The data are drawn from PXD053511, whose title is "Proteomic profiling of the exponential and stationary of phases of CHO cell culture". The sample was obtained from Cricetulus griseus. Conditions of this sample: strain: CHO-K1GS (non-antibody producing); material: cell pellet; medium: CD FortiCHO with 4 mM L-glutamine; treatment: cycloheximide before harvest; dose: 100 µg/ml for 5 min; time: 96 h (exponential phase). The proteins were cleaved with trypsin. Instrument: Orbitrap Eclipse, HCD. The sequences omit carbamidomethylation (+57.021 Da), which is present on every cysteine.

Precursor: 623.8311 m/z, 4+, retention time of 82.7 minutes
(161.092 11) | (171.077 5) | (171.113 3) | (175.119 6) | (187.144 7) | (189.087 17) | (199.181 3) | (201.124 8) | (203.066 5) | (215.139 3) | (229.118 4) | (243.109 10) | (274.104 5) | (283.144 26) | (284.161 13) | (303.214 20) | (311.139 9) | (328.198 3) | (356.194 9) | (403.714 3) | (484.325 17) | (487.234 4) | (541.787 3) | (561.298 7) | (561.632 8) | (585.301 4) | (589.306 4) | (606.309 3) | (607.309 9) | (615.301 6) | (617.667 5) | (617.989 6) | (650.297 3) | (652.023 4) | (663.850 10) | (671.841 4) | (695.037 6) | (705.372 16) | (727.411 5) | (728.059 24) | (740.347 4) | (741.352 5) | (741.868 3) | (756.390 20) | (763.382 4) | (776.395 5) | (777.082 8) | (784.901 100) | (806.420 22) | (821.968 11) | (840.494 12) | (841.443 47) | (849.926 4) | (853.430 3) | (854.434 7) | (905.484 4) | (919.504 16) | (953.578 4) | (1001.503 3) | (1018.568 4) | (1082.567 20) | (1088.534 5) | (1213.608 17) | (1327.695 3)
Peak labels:
m/z 175.119: y1
m/z 283.144: a2
m/z 311.139: b2
m/z 484.325: y4
m/z 589.306: b15+++
m/z 652.023: y17+++
m/z 695.037: y18+++
m/z 727.411: y6
m/z 728.059: y19+++
m/z 777.082: y20+++
m/z 821.968: y14++
m/z 840.494: y7
m/z 953.578: y8
Candidate peptides:
* YFVESSHPDVIQHLLQDPVIR: 99%
Formula: C114H174N30O33 | Theoretical neutral mass: 2491.2860 Da | Precursor mass error: +3.7 ppm | Bond coverage: 10 of 20 | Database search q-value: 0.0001 | Observed mass: 2491.295 Da | Stretches of unproven order: S5-H7, P8-H13, Q16-D17, P18-I20
Looks chimeric with: STIGGQIMYLTGMVDKR, 3+, precursor 623.99. Ions: b2 189.087, y2 303.214, y6 705.372, y7 806.420, y8 919.504, y9 1082.567, y10 1213.608